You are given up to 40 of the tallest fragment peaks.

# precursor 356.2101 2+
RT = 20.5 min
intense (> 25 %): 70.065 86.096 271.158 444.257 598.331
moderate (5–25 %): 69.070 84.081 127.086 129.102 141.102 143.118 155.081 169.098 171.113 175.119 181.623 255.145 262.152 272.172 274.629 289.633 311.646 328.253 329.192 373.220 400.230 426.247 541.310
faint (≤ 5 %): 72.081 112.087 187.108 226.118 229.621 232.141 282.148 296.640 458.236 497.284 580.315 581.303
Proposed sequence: IGPATPR (firm, 99%)
Matched intensity: 81%
Bond coverage: 6 of 6
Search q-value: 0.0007
Assignments: {"y1": 175.119, "y2": 272.172, "y3": 373.220, "y4": 444.257, "y5": 541.310, "y5²⁺": 271.158, "y6": 598.331, "b2": 171.113, "y2-NH3": 255.145, "y4-H2O": 426.247, "y5-H2O²⁺": 262.152, "y6-H2O": 580.315, "y6-NH3": 581.303, "a2": 143.118, "int. GP-CO": 127.086, "int. PA-CO": 141.102, "int. GP": 155.081, "int. PA": 169.098, "int. GPA": 226.118, "Imm-P": 70.065, "Imm-L/I": 86.096, "Imm-R-NH3": 112.087}

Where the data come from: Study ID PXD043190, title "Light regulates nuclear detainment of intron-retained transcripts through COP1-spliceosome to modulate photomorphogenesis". Species: Arabidopsis thaliana. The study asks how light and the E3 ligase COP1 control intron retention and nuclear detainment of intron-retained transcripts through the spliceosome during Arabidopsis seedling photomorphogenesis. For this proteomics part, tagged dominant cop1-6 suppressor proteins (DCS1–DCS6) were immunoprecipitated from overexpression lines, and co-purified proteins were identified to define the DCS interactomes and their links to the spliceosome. Sample details: genotype: DCS2 overexpression (YFP tag); treatment: immunoprecipitation bait DCS2 (YFP tag). Protein digestion was performed with trypsin. MS2 spectra: HCD, acquired on Orbitrap Fusion.